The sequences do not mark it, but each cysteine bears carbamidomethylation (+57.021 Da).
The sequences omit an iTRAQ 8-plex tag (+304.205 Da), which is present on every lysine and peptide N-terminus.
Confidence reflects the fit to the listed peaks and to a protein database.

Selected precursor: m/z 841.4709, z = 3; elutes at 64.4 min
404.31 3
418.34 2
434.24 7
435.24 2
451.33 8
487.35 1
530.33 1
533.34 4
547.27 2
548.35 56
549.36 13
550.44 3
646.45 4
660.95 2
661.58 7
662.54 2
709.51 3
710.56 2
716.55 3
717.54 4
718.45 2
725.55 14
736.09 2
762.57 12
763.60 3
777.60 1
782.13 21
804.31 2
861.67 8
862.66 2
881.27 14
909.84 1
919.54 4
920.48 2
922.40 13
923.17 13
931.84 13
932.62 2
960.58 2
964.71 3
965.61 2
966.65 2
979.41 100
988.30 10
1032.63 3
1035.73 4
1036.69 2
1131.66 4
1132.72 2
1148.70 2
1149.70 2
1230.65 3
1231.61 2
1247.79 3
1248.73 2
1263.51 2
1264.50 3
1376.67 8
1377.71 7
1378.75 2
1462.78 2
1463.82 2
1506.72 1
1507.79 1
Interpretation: VASM[+15.9949]PQEEQELVVTIPK [firm]
Modified residues: oxidation on M4
Molecular formula: C97[13C]14H188N26[15N]2O35S
Monoisotopic mass: 2521.3923 Da
Matched intensity: 70%
Bond coverage: 9 of 16
Source protein: Bromodomain-containing protein 2 (Brd2, Q6MGA9)
Location: 176-192
Measured neutral mass: 2521.391 Da
Peaks accounted for:
404.31: b1
451.33: y1
548.35: y2
549.36: y2 M+1
661.58: y3
662.54: y3 M+1
709.51: b4
716.55: b10-18(2+)
725.55: b10(2+)
762.57: y4
763.60: y4 M+1
782.13: b11(2+)
861.67: y5
862.66: y5 M+1
881.27: b13(2+)
922.40: b14-18(2+)
931.84: b14(2+)
979.41: b15-18(2+)
988.30: b15(2+)

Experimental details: This sample is of Rattus rattus origin. Sample details: material: INS-1E insulinoma cells; strain: INS-1E. Cleavage enzyme: trypsin. Instrument = LTQ Orbitrap Velos; fragmentation = CID. Low-resolution MS/MS; allow 0.5 m/z on fragment masses.